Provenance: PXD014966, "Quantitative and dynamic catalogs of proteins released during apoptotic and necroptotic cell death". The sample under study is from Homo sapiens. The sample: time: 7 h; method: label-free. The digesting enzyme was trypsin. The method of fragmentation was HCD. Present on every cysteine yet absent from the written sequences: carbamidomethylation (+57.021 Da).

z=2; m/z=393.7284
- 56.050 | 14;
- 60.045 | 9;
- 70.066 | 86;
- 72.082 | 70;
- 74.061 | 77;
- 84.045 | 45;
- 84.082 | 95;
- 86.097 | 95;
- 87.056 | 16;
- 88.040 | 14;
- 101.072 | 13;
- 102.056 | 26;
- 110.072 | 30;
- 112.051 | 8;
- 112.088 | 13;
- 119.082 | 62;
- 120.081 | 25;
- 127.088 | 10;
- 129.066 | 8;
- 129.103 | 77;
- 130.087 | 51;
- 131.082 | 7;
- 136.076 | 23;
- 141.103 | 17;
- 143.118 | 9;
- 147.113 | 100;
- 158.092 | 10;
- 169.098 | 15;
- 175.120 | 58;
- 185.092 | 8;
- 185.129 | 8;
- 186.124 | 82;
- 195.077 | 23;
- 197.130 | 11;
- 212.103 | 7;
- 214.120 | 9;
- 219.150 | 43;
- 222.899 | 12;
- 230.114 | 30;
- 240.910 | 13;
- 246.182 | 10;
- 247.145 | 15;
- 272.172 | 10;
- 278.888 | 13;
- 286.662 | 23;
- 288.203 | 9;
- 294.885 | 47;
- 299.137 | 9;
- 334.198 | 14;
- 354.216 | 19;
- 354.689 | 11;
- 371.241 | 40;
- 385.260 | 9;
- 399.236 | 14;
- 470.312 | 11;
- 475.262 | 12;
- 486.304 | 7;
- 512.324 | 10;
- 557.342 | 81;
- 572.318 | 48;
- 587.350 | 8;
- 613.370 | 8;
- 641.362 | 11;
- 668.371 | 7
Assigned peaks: 175.120 = y1 +R; 371.241 = y3 +PV; 470.312 = y4 +V; 557.342 = y5 +S; 230.114 = b2 +TQ; 158.092 = y1-NH3; 354.216 = y3-NH3; 668.371 = y6-NH3; 334.198 = y6-H2O++; 212.103 = b2-H2O; 299.137 = b3-H2O; 74.061 = a1; 60.045 = immonium S; 70.066 = immonium P; 72.082 = immonium V; 84.045 = immonium Q-NH3; 101.072 = immonium Q; 112.088 = immonium R-NH3
Assignment: TQSVPVR, 98%
Mods: none
Monoisotopic mass: 785.4396 Da
Share of listed intensity explained: 34%
Neutral mass: 785.442 Da
Stretches of unproven order: T1-Q2, P5-V6